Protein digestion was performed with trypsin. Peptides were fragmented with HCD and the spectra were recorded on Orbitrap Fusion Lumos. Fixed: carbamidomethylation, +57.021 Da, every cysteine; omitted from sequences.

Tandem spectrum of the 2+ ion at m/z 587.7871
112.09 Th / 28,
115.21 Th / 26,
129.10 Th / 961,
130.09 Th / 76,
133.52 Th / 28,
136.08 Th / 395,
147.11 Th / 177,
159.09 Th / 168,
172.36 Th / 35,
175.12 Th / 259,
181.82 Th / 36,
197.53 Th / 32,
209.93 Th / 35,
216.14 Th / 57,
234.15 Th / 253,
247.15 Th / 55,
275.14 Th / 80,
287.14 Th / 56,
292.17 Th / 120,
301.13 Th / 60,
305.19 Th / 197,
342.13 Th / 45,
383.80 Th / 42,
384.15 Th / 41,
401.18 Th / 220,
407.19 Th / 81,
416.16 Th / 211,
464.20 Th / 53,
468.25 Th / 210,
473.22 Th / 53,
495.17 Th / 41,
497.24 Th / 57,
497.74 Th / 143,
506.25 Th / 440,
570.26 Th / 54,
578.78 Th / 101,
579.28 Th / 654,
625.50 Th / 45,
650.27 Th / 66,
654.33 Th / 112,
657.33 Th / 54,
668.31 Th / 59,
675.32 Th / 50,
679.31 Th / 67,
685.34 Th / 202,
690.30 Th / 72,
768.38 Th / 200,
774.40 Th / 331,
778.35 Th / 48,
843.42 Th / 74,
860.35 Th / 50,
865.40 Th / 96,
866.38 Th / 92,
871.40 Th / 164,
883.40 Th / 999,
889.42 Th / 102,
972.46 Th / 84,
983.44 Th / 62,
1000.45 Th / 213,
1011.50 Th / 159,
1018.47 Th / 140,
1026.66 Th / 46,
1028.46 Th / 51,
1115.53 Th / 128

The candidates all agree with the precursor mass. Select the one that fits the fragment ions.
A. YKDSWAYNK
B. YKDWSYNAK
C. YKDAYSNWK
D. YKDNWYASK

(D)
Ion matches (b and y): 8 for A, 8 for B, 8 for C and 12 for D.

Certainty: very high, 99%
Peak annotations:
147.11: y1
234.15: y2
305.19: y3
468.25: y4
654.33: y5
768.38: y6
883.40: y7
1011.50: y8
506.25: y8(2+)
292.17: b2
407.19: b3
1028.46: b8
129.10: y1-H2O
130.09: y1-NH3
216.14: y2-H2O
865.40: y7-H2O
866.38: y7-NH3
497.24: y8-H2O(2+)
497.74: y8-NH3(2+)
275.14: b2-NH3
690.30: b5-NH3
578.78: precursor-H2O(2+)
579.28: precursor-NH3(2+)
416.16: int. DNW
464.20: int. NWY
136.08: Imm-Y
159.09: Imm-W